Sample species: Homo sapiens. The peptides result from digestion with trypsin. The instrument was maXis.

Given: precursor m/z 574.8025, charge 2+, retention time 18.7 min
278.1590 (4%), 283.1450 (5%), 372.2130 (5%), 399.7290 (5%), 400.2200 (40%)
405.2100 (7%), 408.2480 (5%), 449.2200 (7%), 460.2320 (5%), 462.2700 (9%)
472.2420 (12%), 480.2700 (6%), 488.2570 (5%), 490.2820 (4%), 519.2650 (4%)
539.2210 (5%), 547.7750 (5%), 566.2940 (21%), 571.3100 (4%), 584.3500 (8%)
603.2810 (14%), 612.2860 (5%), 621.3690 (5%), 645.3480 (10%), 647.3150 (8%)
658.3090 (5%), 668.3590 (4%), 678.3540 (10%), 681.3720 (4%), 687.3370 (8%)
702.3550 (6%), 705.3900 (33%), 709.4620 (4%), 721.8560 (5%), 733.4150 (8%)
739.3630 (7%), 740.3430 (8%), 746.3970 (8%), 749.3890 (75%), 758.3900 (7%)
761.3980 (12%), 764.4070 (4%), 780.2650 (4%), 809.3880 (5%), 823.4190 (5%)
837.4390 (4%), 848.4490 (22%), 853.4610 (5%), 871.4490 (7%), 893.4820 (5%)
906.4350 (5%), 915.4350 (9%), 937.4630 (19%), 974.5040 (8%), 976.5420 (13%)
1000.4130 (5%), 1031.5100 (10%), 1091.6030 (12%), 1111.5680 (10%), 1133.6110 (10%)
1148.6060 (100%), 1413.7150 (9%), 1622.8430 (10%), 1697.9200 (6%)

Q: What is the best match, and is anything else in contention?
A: GDKVASEALMK
Match confidence: confident, 99%
Next best: n/a

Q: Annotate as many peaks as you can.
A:
ion	m/z
b3-H2O	283.1450
b4	400.2200
y4	462.2700
y9-NH3 2+	480.2700
precursor-NH3 2+	566.2940
y6	678.3540
b7	687.3370
b8-H2O	740.3430
y7	749.3890
y8	848.4490
b9	871.4490
y9	976.5420

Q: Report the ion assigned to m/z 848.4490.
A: m/z: 848.4490 | Ion: y8 | Description: the last 8 residues (VASEALMK), charge 1+

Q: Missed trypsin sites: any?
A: 1 skipped, after K3.

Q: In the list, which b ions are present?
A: b4, b7 and b9.